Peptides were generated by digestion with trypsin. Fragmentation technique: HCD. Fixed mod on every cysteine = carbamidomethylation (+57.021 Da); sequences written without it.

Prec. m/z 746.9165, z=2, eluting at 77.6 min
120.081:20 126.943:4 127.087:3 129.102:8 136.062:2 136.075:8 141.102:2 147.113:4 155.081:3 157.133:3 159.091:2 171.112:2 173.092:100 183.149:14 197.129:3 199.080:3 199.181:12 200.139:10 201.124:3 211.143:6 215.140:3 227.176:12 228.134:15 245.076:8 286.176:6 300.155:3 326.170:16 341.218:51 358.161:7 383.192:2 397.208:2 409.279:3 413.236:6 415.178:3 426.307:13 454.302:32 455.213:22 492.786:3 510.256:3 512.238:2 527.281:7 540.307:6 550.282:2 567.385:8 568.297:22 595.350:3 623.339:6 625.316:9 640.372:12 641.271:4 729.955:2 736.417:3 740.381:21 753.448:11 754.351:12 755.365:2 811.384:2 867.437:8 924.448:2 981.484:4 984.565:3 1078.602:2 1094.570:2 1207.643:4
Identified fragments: 173.09 is y(2) +GP, 286.18 is y(3) +L, 740.38 is y(7), 227.18 is b(2) +II, 341.22 is b(3) +N, 454.30 is b(4) +I, 567.39 is b(5) +I, 753.45 is b(7) +GE, 155.08 is y(2)-H2O, 397.21 is y(4)-H2O, 512.24 is y(5)-H2O, 625.32 is y(6)-H2O, 736.42 is b(7)-NH3, 199.18 is a(2), 426.31 is a(4), 171.11 is int(IG), 183.15 is int(PI-CO), 200.14 is int(IN-CO), 211.14 is int(PI), 228.13 is int(IN), 245.08 is int(DE), 300.16 is int(IGE), 326.17 is int(PID), 358.16 is int(IDE), 413.24 is int(IIGE), 455.21 is int(EPID), 568.30 is int(PIDEL)
Best match: IINIIGEPIDELGP (99%)
Theoretical neutral mass: 1491.8185 Da
Cleavages seen: 7 of 13
Residues whose order the peaks leave open: G6-E7, P8-E11, G13-P14